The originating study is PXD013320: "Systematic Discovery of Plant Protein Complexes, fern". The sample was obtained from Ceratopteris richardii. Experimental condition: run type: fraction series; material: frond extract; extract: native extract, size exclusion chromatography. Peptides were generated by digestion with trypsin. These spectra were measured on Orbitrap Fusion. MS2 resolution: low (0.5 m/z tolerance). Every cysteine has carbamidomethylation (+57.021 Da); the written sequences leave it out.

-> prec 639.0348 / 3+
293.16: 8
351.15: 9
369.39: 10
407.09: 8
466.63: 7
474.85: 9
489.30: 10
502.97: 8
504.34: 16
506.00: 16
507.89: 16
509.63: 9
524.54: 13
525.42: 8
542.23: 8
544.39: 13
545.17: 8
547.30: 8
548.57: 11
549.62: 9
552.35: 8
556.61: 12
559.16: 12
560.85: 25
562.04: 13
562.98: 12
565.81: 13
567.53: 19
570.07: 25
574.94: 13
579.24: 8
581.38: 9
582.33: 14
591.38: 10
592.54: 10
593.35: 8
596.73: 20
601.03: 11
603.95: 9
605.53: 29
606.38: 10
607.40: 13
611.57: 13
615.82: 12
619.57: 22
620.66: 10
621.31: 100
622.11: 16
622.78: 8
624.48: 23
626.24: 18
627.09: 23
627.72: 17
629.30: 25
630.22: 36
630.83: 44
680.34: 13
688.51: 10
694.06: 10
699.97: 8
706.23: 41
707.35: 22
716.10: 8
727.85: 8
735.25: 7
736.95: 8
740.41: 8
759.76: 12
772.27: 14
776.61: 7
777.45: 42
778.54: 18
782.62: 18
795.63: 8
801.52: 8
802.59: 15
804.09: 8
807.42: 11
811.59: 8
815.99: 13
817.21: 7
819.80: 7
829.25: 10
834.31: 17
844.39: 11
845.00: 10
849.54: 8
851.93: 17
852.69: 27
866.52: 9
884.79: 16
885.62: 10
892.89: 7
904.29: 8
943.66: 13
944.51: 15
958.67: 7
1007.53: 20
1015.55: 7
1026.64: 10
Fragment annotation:
591.38 → y(5)
706.23 → y(6)
777.45 → y(7)
489.30 → y(9)^2
851.93 → y(17)^2
570.07 → b(12)^2
605.53 → b(13)^2
849.54 → b(9)-H2O
581.38 → y(11)^2 or b(6)-NH3
707.35 → y(6) M+1
778.54 → y(7) M+1
Shortlist:
  VLSIANVGLASLADFPSLK (90%)
Formula: C88H147N21O26; Theoretical neutral mass: 1914.0826 Da; Precursor error: -0.0 ppm; Backbone bonds with an ion: 5 of 18; Protein match: Acidic leucine-rich nuclear phosphoprotein 32-related protein (KP509_29G071100, A0A8T2R7V8); Position in protein: 52-70; Protein's organism: Ceratopteris richardii; Precursor neutral mass: 1914.083 Da